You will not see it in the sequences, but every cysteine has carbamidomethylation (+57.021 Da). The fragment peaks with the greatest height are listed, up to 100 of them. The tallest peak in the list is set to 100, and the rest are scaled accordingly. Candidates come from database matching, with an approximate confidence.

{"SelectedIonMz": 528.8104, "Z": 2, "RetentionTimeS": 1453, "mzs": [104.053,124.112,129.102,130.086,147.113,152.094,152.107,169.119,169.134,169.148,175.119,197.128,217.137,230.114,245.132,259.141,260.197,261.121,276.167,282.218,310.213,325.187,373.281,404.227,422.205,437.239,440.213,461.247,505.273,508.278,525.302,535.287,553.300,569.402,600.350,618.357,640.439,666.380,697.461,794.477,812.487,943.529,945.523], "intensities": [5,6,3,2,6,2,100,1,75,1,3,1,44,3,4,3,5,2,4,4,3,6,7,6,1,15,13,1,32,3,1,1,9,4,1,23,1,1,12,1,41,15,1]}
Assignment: LMDGAK(cr)LLK [high]
Modified residues: crotonylation on K6
Calculated mass: 1055.6049 Da
Explained intensity: 36%
Protein match: Isocitrate dehydrogenase [NADP] (icd, P08200)
Residues: 396-404
Taxon: Escherichia coli
Peak annotations: 104.05 = Imm-M | 129.10 = y1-H2O | 130.09 = y1-NH3 | 147.11 = y1 | 217.14 = a2 | 245.13 = b2 | 260.20 = y2 | 325.19 = internal-GAK(cr) | 373.28 = y3 | 440.21 = internal-DGAK(cr) | 569.40 = y4 | 640.44 = y5 | 697.46 = y6 | 794.48 = y7-H2O | 812.49 = y7 | 943.53 = y8

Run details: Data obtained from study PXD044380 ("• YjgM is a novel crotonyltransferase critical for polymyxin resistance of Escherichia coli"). Sample origin: Escherichia coli. Recorded for this sample: material: whole-cell protein; genotype: wild type; extract: crotonyl-lysine peptide enrichment. The proteins underwent trypsin digestion. How were the spectra acquired? On Q Exactive, using HCD.